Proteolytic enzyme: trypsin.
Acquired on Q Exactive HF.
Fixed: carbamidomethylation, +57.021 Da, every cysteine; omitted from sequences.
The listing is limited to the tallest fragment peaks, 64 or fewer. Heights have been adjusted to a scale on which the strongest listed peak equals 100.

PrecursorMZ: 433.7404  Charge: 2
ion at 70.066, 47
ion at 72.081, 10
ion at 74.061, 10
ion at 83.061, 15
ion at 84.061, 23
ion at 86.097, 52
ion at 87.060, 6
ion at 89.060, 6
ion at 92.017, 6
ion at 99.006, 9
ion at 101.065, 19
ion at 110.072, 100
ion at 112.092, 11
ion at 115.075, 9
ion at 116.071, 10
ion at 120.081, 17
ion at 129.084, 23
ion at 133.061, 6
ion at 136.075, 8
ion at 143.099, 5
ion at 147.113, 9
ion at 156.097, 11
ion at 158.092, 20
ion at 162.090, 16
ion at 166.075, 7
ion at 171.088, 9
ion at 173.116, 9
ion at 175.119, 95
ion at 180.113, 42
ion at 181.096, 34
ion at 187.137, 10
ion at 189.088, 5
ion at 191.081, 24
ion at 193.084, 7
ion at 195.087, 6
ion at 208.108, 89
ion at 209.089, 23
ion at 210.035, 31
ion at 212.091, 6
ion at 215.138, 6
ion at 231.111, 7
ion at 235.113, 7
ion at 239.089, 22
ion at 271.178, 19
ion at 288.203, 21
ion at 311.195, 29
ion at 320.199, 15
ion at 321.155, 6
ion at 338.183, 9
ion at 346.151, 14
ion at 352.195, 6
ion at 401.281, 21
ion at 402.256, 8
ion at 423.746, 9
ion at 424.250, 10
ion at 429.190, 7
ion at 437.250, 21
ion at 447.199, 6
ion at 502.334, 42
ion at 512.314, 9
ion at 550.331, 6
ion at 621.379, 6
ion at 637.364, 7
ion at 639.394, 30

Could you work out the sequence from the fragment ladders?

Precursor m/z 433.7404, charge 2+, neutral mass 865.466 Da.

y ladder, starting at 19.018 for water plus a proton, read from the C-terminus:
y1 175.119: +156.101 = R
y2 338.183: +163.064 = Y
y3 437.250: +99.067 = V
y4 550.331: +113.081 = L/I
y5 637.364: +87.033 = S
Mass difference, last y ion to MH+: 229.11 = a gap that fits Q + T (order open)

These steps get as far as (229.11 Da)SLVYR, leaving the gaps open. Read L as L or I.

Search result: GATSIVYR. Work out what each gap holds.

GAT weighs 229.106, for the gap of 229.11.
Its calculated mass is 865.466 Da, and the precursor gives 865.466.

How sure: very high
Identified fragments: 72.081 [Imm-V], 74.061 [Imm-T], 86.097 [Imm-L/I], 136.075 [Imm-Y], 158.092 [y1-NH3], 175.119 [y1], 321.155 [y2-NH3], 338.183 [y2], 437.250 [y3], 550.331 [y4], 637.364 [y5]